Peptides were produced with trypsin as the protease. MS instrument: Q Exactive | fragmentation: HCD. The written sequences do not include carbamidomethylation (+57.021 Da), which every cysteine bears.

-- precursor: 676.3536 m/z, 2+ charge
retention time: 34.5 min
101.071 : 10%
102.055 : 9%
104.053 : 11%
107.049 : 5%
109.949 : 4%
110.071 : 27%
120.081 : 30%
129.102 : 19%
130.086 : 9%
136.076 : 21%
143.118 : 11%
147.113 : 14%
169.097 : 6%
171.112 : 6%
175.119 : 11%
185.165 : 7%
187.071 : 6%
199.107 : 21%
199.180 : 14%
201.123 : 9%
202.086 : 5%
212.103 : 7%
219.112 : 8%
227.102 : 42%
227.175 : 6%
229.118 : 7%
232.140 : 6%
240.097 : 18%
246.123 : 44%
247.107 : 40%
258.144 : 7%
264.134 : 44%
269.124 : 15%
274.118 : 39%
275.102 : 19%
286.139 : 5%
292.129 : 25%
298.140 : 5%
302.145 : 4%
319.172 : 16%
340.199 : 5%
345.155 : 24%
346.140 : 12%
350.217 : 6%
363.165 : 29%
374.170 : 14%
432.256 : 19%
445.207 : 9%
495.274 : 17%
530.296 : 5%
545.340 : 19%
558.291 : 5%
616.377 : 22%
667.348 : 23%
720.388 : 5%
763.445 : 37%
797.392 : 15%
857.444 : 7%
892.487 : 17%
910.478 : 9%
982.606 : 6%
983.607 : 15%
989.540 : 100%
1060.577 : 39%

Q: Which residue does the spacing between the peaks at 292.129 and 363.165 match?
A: Taking the difference yields 71.036, in agreement with alanine (A), residue mass 71.037.

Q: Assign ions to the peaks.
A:
y1: 175.12
y2: 232.14
y3: 319.17
y4: 432.26
y5: 545.34
y6: 616.38
y7: 763.45
y8: 892.49
y9: 989.54
y9(2+): 495.27
y10: 1060.58
b2: 292.13
b3: 363.17
y3-17: 302.15
b2-18: 274.12
b2-17: 275.10
b3-18: 345.16
b3-17: 346.14
a1: 101.07
a2: 264.13
p-18(2+): 667.35
internal AP: 169.10
internal PE-28: 199.11
internal LL-28: 199.18
internal LS: 201.12
internal FA: 219.11
internal PE: 227.10
internal LL: 227.18
internal LSG: 258.14
internal APE: 298.14
internal PEF: 374.17
internal APEF: 445.21
internal PEFAL: 558.29
E immonium: 102.06
F immonium: 120.08
Y immonium: 136.08

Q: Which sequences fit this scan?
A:
1. QYAPEFALLSGR 0.99

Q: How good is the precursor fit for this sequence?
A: Calc. m/z 676.3539, error -0.4 ppm.

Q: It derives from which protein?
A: Glucosamine--fructose-6-phosphate aminotransferase-related protein (COPRO5265_1504, B5Y682, Coprothermobacter proteolyticus), residues 32 to 43.